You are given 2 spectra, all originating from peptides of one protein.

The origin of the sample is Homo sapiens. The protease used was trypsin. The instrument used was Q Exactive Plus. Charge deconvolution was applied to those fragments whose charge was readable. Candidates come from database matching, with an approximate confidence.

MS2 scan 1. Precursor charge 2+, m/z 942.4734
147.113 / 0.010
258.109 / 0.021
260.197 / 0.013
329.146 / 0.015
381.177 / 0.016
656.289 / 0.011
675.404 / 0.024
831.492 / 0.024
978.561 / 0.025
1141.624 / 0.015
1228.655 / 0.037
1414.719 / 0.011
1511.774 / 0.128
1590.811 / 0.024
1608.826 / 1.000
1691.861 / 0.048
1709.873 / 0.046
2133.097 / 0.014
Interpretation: SSTPPGESYFGVSSLQLK
Chance of being right: 99%
Alternatives: none in contention
Identified fragments:
- y15, 1608.826
- y14, 1511.774
- y16-H2O, 1691.861
- y16, 1709.873
- y11, 1228.655
- y9, 978.561
- y15-H2O, 1590.811
- y6, 675.404
- y8, 831.492
- b3-H2O, 258.109
- int. PPGE, 381.177
- y10, 1141.624
- y2, 260.197
- y13, 1414.719
- b7, 656.289
- y1, 147.113

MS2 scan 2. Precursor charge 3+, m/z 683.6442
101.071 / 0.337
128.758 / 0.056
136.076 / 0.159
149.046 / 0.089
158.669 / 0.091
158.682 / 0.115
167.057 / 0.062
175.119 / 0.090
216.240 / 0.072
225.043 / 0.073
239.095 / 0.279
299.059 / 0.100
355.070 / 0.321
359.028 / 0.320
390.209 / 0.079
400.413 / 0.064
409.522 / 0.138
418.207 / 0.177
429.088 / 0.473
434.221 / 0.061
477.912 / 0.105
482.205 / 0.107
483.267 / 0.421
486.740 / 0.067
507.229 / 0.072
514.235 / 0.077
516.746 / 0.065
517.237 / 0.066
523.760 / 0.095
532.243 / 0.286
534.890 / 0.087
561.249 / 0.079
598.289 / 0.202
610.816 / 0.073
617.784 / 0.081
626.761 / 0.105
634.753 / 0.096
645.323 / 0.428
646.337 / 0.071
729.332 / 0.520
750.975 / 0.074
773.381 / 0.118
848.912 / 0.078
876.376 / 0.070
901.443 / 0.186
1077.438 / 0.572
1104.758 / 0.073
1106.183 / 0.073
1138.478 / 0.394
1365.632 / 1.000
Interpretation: TPM(+15.99)SVLQQAGGSM(+15.99)MDGPGPR
Chance of being right: 98%
Alternatives: none in contention
Identified fragments:
- y11, 1077.438
- y7, 729.332
- b6, 645.323
- y5, 483.267
- immonium Q, 101.071
- b5, 532.243
- y6, 598.289
- b8, 901.443
- b7, 773.381
- y9 2+, 482.205
- y1, 175.119
- b5-H2O, 514.235
- y8, 876.376

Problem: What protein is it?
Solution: Serine/arginine repetitive matrix protein 2 (SRRM2, Q9UQ35).